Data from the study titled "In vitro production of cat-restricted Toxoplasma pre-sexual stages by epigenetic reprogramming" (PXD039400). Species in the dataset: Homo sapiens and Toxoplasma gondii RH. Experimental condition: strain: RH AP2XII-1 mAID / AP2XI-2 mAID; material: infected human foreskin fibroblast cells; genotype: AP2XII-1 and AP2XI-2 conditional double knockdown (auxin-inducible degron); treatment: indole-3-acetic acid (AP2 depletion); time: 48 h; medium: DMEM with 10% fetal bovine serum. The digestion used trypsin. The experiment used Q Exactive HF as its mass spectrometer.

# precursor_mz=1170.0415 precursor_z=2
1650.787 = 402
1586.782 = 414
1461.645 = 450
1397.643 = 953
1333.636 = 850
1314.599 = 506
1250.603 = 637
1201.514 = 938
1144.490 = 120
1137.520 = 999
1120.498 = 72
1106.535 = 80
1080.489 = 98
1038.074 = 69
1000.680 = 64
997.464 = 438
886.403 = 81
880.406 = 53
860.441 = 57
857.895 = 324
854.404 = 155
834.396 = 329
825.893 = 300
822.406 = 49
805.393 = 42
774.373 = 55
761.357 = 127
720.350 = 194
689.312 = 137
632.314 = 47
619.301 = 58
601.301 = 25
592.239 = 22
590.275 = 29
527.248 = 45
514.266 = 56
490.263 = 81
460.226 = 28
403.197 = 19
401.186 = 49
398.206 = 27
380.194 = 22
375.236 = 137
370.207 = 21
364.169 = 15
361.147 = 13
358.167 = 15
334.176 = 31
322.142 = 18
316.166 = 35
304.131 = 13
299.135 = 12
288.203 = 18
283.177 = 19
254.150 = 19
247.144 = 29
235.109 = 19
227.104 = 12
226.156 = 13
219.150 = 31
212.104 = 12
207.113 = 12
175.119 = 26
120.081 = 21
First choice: VFSFSGPGVM[Oxidation]LGM[Oxidation]YNTEDSIR
Chance of being right: 99%
Could also be: none
Chemical formula: C102H155N25O34S2 | Calculated monoisotopic mass: 2338.0610 Da | Error: +3.2 ppm | Intensity explained: 79% | Measured neutral mass: 2338.068 Da
Peak labels: 120.08 is Imm-F | 175.12 is y(1) | 207.11 is int FS-28 | 212.10 is int GPG | 219.15 is a(2) | 235.11 is int FS | 247.14 is b(2) | 254.15 is int PGV | 288.20 is y(2) | 299.14 is int SGPG | 304.13 is int GVM[Oxidation] | 316.17 is b(3)-18 | 322.14 is int SFS | 334.18 is b(3) | 375.24 is y(3) | 401.19 is int PGVM[Oxidation] | 490.26 is y(4) | 514.27 is int PGVM[Oxidation]L | 601.30 is y(5)-18 | 619.30 is y(5) | 720.35 is y(6) | 761.36 is b(8)-18 | 825.89 is y(15)-64^2+ | 834.40 is y(7) | 854.40 is y(16)-64^2+ | 857.90 is y(15)^2+ | 860.44 is b(9)-18 | 886.40 is y(16)^2+ | 997.46 is y(8) | 1080.49 is y(9)-64 | 1120.50 is y(20)^2+ | 1137.52 is y(10)-64 | 1144.49 is y(9) | 1201.51 is y(10) | 1250.60 is y(11)-64 | 1314.60 is y(11) | 1397.64 is y(12)-64 | 1461.65 is y(12) | 1650.79 is y(15)-64